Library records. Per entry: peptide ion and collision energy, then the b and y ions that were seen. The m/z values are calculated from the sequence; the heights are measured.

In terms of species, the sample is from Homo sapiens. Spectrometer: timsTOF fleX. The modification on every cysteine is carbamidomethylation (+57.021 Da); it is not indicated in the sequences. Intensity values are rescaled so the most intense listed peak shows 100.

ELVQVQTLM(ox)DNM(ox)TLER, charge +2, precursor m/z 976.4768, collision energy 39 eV
342.202:37 "b_3",
417.246:29 "y_3",
470.261:54 "b_4",
518.293:100 "y_4",
569.329:63 "b_5",
697.388:68 "b_6",
779.372:62 "y_6",
798.436:27 "b_7",
894.399:27 "y_7",
1041.434:10 "y_8",
1154.518:71 "y_9",
1173.582:23 "b_10",
1255.566:63 "y_10",
1383.624:57 "y_11",
1434.660:13 "b_12"

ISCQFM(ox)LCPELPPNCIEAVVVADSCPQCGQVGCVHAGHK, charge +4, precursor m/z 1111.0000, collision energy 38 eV
482.743:84 "y_9++",
636.281:67 "b_5",
783.316:62 "b_6",
865.410:52 "y_8",
896.400:70 "b_7",
948.899:64 "y_17++",
964.478:62 "y_9",
1033.951:100 "y_19++",
1056.431:32 "b_8",
1083.485:67 "y_20++",
1133.020:49 "y_21++",
1168.538:48 "y_22++",
1233.060:84 "y_23++",
1282.526:45 "b_10",
1369.617:15 "y_25++",
1395.611:68 "b_11",
1523.691:12 "y_28++",
1580.233:45 "y_29++"

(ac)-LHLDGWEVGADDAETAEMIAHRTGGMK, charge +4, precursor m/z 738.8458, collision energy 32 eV
447.211:62 "b_7++",
649.345:100 "y_6",
857.441:90 "y_8",
893.415:34 "b_7",
980.946:68 "y_19++",
992.484:43 "b_8",
1030.480:79 "y_20++"

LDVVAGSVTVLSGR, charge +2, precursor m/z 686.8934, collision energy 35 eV
328.187:29 "b_3",
427.255:12 "b_4",
432.257:16 "y_4",
498.292:33 "b_5",
531.325:29 "y_5",
632.373:27 "y_6",
642.346:31 "b_7",
731.441:40 "y_7",
818.473:42 "y_8",
842.462:6 "b_9",
875.495:100 "y_9",
946.532:60 "y_10",
1045.600:8 "y_11"

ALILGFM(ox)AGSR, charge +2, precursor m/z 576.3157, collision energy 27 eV
390.210:96 "y_4",
684.313:100 "y_6",
741.335:40 "y_7",
762.422:85 "b_7",
854.419:83 "y_8",
977.512:70 "b_10"

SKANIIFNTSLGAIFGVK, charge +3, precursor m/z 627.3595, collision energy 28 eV
450.271:18 "y_4",
495.274:70 "b_9++",
514.298:43 "b_5",
563.355:45 "y_5",
627.382:69 "b_6",
634.392:56 "y_6",
691.414:100 "y_7",
774.451:46 "b_7",
789.438:30 "b_15++",
797.454:15 "y_15++",
804.498:32 "y_8",
888.494:30 "b_8",
891.530:82 "y_9",
989.541:36 "b_9",
992.578:6 "y_10",
1076.573:18 "b_10",
1106.620:42 "y_11",
1430.800:18 "b_14"

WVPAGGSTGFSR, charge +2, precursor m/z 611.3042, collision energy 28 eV
286.155:87 "b_2",
567.289:100 "y_5",
568.288:11 "b_6",
654.321:75 "y_6",
711.342:31 "y_7",
768.363:33 "y_8",
839.401:91 "y_9",
936.453:52 "y_10"

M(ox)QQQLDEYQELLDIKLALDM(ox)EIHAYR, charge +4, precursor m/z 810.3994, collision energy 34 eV
404.160:48 "b_3",
468.224:66 "y_7++",
525.737:11 "y_8++",
532.218:75 "b_4",
546.278:57 "y_4",
645.302:52 "b_5",
738.387:95 "y_12++",
760.329:46 "b_6",
794.929:100 "y_13++",
852.443:11 "y_14++",
889.372:65 "b_7",
908.985:59 "y_15++",
935.440:36 "y_7",
946.459:71 "b_15++",
965.527:64 "y_16++",
1030.048:100 "y_17++",
1052.435:60 "b_8",
1094.078:59 "y_18++",
1152.575:81 "b_19++",
1234.589:77 "y_10",
1297.644:52 "y_21++",
1309.536:54 "b_10"

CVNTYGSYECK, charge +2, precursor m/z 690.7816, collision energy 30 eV
260.106:63 "b_2",
374.149:72 "b_3",
599.249:54 "y_4",
638.260:20 "b_5",
686.281:52 "y_5",
695.282:69 "b_6",
743.303:63 "y_6",
906.366:46 "y_7",
1007.414:100 "y_8",
1121.457:49 "y_9",
1220.525:52 "y_10"

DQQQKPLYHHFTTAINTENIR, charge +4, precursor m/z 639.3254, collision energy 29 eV
402.246:52 "y_3",
632.336:87 "y_5",
746.379:100 "y_6",
762.373:68 "b_12++",
848.416:83 "b_14++",
859.463:52 "y_7"

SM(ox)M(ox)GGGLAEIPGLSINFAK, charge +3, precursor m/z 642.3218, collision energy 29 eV
473.771:100 "y_9++",
530.313:31 "y_10++",
553.174:13 "b_6",
594.835:35 "y_11++",
666.259:27 "b_7",
679.377:25 "y_6",
737.296:40 "b_8",
792.461:30 "y_7",
849.483:37 "y_8",
866.338:30 "b_9",
946.536:37 "y_9",
979.422:23 "b_10",
1059.620:27 "y_10"

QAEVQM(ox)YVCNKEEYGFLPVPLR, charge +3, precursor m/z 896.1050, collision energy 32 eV
385.256:64 "y_3",
428.214:81 "b_4",
581.377:58 "y_5",
694.461:71 "y_6",
781.422:61 "y_13++",
813.350:64 "b_13++",
841.529:25 "y_7",
861.438:88 "y_14++",
898.551:41 "y_8",
965.440:29 "b_8",
996.927:100 "b_16++",
1053.469:72 "b_17++",
1061.614:54 "y_9",
1130.050:78 "y_18++",
1244.106:66 "y_20++"

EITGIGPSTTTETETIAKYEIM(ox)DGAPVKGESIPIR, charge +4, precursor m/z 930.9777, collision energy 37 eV
344.182:89 "b_3",
385.256:65 "y_3",
401.203:23 "b_4",
514.287:63 "b_5",
571.309:34 "b_6",
755.393:51 "b_8",
945.985:61 "y_17++",
998.599:94 "y_9",
1058.536:59 "b_11",
1095.652:57 "y_10",
1152.617:100 "y_21++",
1187.579:29 "b_12",
1192.083:79 "b_22++",
1249.596:62 "b_23++"

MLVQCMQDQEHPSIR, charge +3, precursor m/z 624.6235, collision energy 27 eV
344.200:32 "b_3",
472.259:25 "b_4",
472.288:39 "y_4",
491.241:51 "y_8++",
609.347:37 "y_5",
620.791:40 "y_10++",
700.791:41 "b_11++",
700.806:17 "y_11++",
738.389:19 "y_6",
764.835:43 "y_12++",
814.369:100 "y_13++",
870.911:14 "y_14++",
981.475:11 "y_8",
1109.533:27 "y_9",
1240.574:32 "y_10"